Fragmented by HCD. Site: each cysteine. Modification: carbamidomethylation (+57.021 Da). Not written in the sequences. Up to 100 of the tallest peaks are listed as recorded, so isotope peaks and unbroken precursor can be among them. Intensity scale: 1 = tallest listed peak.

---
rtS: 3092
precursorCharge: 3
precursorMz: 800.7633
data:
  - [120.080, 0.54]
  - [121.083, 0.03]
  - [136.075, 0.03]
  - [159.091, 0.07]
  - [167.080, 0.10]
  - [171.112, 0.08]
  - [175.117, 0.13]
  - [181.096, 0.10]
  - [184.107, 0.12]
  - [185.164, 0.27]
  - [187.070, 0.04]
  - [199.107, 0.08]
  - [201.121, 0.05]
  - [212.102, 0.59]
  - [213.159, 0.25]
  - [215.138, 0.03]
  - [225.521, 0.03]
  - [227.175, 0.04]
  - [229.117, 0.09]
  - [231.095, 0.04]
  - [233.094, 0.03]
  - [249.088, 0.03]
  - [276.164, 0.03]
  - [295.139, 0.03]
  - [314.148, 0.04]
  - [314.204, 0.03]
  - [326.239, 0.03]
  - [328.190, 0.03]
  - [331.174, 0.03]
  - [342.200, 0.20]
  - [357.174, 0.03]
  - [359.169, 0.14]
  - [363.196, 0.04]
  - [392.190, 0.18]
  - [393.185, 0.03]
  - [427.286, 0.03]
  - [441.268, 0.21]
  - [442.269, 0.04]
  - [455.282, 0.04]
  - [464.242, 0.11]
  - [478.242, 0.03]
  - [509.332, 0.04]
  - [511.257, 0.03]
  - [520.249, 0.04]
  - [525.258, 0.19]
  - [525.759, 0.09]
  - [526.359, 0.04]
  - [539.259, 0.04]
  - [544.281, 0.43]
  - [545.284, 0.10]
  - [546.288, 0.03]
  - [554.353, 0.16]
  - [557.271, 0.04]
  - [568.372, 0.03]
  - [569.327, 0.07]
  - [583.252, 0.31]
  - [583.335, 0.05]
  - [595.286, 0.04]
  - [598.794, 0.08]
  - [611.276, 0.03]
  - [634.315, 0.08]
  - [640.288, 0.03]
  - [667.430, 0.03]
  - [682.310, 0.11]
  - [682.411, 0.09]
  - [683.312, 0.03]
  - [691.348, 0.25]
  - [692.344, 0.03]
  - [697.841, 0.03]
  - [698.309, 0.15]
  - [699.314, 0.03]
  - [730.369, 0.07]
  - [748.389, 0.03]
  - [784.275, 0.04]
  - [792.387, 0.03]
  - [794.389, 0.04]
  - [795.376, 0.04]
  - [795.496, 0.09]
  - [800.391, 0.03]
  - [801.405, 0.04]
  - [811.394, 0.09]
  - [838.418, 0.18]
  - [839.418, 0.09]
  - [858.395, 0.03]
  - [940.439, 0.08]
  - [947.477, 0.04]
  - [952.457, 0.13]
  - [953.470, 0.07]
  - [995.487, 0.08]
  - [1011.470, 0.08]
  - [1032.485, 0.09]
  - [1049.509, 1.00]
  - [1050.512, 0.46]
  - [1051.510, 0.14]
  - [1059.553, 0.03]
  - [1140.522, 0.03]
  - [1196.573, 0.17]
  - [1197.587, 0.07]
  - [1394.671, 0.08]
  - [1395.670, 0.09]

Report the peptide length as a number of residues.
The peptide is 22 residues long.

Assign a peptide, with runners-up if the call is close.
1. VLLDLIGAPNPTFPNFFPNSAR [99%]

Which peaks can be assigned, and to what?
120.080: imm F, 121.083: imm F M+1, 171.112: int(IG), 175.117: y1, 181.096: int(PT-18), 184.107: int(PN-28), 185.164: a2, 199.107: int(PT), 201.121: int(LD-28), 212.102: int(PN), 213.159: b2, 227.175: int(LL), 229.117: int(LD), 326.239: b3, 342.200: int(LLD), 359.169: int(FPN), 441.268: b4, 442.269: b4 M+1, 455.282: int(LLDL), 525.258: y9^2, 525.759: y9^2 M+1, 526.359: a5, 544.281: y5, 545.284: y5 M+1, 546.288: y5 M+2, 554.353: b5, 557.271: int(PNPTF), 598.794: y10^2, 667.430: b6, 691.348: y6, 692.344: y19^3, 697.841: y12^2, 794.389: y14-18^2, 795.496: b8, 838.418: y7, 839.418: y7 M+1, 952.457: y8, 1032.485: y9-17, 1049.509: y9, 1050.512: y9 M+1, 1051.510: y9 M+2, 1196.573: y10, 1394.671: y12, 1395.670: y12 M+1
Probable co-eluting peptide: MTVSTLVLGEGATEAEISM[+15.9949]TSTR, charge 3, m/z 800.73; its peaks: 233.094: b2, 276.164: y2, 363.196: y3, 464.242: y4, 611.276: y5, 698.309: y6, 811.394: y7, 940.439: y8, 1011.470: y9